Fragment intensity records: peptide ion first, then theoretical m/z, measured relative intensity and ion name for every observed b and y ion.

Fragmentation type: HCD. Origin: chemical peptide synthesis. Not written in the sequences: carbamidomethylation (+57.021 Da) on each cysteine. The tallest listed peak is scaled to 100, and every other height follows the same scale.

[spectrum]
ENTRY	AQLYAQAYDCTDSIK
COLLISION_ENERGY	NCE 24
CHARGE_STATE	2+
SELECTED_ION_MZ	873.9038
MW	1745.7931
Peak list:
	1547.705 [29] = y13+
	1434.621 [66] = y12+
	1271.557 [90] = y11+
	1200.520 [62] = y10+
	1184.504 [8] = b10+
	1072.462 [79] = y9+
	1001.424 [64] = y8+
	909.446 [5] = b8+
	838.361 [35] = y7+
	774.356 [21] = y13++
	746.383 [17] = b7+
	723.334 [13] = y6+
	717.814 [9] = y12++
	675.346 [14] = b6+
	636.282 [3] = y11++
	563.304 [5] = y5+
	547.287 [28] = b5+
	476.250 [21] = b4+
	462.256 [6] = y4+
	347.229 [4] = y3+
	313.187 [78] = b3+
	260.197 [4] = y2+
	200.103 [100] = b2+
	147.113 [10] = y1+

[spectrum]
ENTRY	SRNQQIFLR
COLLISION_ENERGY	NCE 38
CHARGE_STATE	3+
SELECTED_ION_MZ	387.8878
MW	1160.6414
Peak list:
	676.414 [4] = y5+
	614.300 [22] = b5+
	548.355 [33] = y4+
	486.242 [38] = b4+
	435.271 [100] = y3+
	358.183 [33] = b3+
	307.654 [2] = b5++
	288.203 [34] = y2+
	244.140 [19] = b2+
	243.625 [16] = b4++
	218.139 [2] = y3++
	179.595 [1] = b3++
	175.119 [71] = y1+

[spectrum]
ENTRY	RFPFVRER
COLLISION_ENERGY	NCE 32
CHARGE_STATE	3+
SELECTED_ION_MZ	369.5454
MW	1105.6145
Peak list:
	803.452 [5] = y6+
	706.399 [4] = y5+
	647.366 [19] = b5+
	559.331 [2] = y4+
	548.298 [35] = b4+
	475.764 [40] = y7++
	466.759 [3] = b7++
	460.263 [3] = y3+
	402.230 [67] = y6++
	401.230 [6] = b3+
	353.703 [5] = y5++
	304.177 [100] = b2+
	280.169 [4] = y4++
	230.635 [2] = y3++
	201.118 [3] = b3++
	175.119 [49] = y1+

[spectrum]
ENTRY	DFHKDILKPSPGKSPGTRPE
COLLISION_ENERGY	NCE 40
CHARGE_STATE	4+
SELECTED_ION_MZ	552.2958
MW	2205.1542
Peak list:
	1209.622 [2] = y12+
	1025.537 [8] = y10+
	928.485 [6] = y9+
	871.463 [4] = y8+
	869.452 [11] = b7+
	756.367 [15] = b6+
	743.368 [41] = y7+
	669.362 [5] = y13++
	668.356 [4] = b12++
	656.336 [100] = y6+
	643.283 [22] = b5+
	605.315 [8] = y12++
	559.283 [64] = y5+
	556.788 [9] = y11++
	547.803 [3] = b9++
	528.257 [14] = b4+
	513.272 [30] = y10++
	502.262 [10] = y4+
	499.277 [3] = b8++
	464.746 [3] = y9++
	436.235 [2] = y8++
	401.214 [4] = y3+
	400.162 [28] = b3+
	378.687 [3] = b6++
	372.188 [3] = y7++
	328.672 [55] = y6++
	322.145 [3] = b5++
	245.113 [16] = y2+
	148.060 [35] = y1+

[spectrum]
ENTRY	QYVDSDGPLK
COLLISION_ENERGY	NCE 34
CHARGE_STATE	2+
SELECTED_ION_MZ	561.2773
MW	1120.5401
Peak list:
	993.489 [9] = y9+
	830.425 [67] = y8+
	731.357 [100] = y7+
	616.330 [57] = y6+
	529.298 [15] = y5+
	414.271 [73] = y4+
	391.198 [19] = b3+
	357.250 [18] = y3+
	292.129 [11] = b2+
	260.197 [3] = y2+
	147.113 [37] = y1+

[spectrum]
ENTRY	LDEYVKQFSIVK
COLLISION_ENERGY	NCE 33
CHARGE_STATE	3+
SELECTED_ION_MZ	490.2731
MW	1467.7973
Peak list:
	1111.651 [10] = y9+
	1110.547 [9] = b9+
	948.588 [30] = y8+
	876.446 [3] = b7+
	849.519 [72] = y7+
	721.424 [55] = y6+
	678.364 [100] = y11++
	620.850 [34] = y10++
	620.293 [2] = b5+
	593.366 [38] = y5+
	556.329 [36] = y9++
	521.224 [4] = b4+
	474.797 [17] = y8++
	446.297 [24] = y4+
	425.263 [25] = y7++
	359.265 [10] = y3+
	358.161 [17] = b3+
	246.181 [61] = y2+
	229.118 [53] = b2+
	147.113 [68] = y1+

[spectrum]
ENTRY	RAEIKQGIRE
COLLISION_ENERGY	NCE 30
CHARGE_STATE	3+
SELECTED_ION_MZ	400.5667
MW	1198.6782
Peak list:
	730.421 [8] = y6+
	602.326 [80] = y5+
	598.367 [36] = b5+
	474.267 [76] = y4+
	470.272 [54] = b4+
	422.256 [7] = y7++
	417.246 [5] = y3+
	365.714 [12] = y6++
	363.716 [16] = b6++
	357.188 [100] = b3+
	304.162 [8] = y2+
	301.666 [2] = y5++
	299.687 [2] = b5++
	228.146 [5] = b2+
	148.060 [9] = y1+

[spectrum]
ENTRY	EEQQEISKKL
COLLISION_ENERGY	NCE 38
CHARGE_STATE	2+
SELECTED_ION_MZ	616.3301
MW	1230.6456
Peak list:
	1102.610 [3] = y9+
	973.568 [10] = y8+
	845.509 [18] = y7+
	717.451 [31] = y6+
	644.252 [9] = b5+
	588.408 [26] = y5+
	550.783 [3] = b9++
	515.210 [6] = b4+
	487.287 [2] = y8++
	475.324 [60] = y4+
	388.292 [34] = y3+
	387.151 [14] = b3+
	260.197 [100] = y2+
	259.092 [18] = b2+
	132.102 [9] = y1+

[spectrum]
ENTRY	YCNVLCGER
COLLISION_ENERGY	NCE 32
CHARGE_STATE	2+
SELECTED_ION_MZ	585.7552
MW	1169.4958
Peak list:
	1007.440 [21] = y8+
	847.409 [100] = y7+
	733.366 [29] = y6+
	634.298 [71] = y5+
	537.213 [6] = b4+
	521.214 [39] = y4+
	438.144 [16] = b3+
	361.183 [13] = y3+
	324.101 [38] = b2+
	304.162 [1] = y2+
	175.119 [8] = y1+

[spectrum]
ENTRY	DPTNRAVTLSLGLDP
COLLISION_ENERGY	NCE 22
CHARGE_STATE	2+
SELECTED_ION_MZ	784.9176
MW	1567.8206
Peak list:
	1453.765 [13] = b14+
	1338.738 [18] = b13+
	1225.654 [7] = b12+
	1168.632 [14] = b11+
	1055.548 [14] = b10+
	968.516 [28] = b9+
	855.432 [5] = b8+
	815.451 [5] = y8+
	754.384 [22] = b7+
	727.386 [100] = b14++
	714.403 [2] = y7+
	669.872 [22] = b13++
	613.330 [38] = b12++
	601.319 [11] = y6+
	584.820 [6] = b11++
	584.279 [2] = b5+
	528.278 [5] = b10++
	514.287 [6] = y5+
	401.203 [6] = y4+
	344.182 [1] = y3+
	231.098 [28] = y2+
	213.087 [2] = b2+
	116.071 [20] = y1+

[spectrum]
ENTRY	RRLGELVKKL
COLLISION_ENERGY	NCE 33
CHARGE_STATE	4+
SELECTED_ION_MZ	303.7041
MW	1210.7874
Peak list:
	725.442 [1] = b6+
	612.358 [3] = b5+
	483.315 [2] = b4+
	476.806 [4] = b8++
	412.759 [3] = b7++
	388.292 [7] = y3+
	363.224 [9] = b6++
	306.682 [100] = b5++
	260.197 [14] = y2+
	242.161 [18] = b4++
	157.108 [4] = b2++
	132.102 [1] = y1+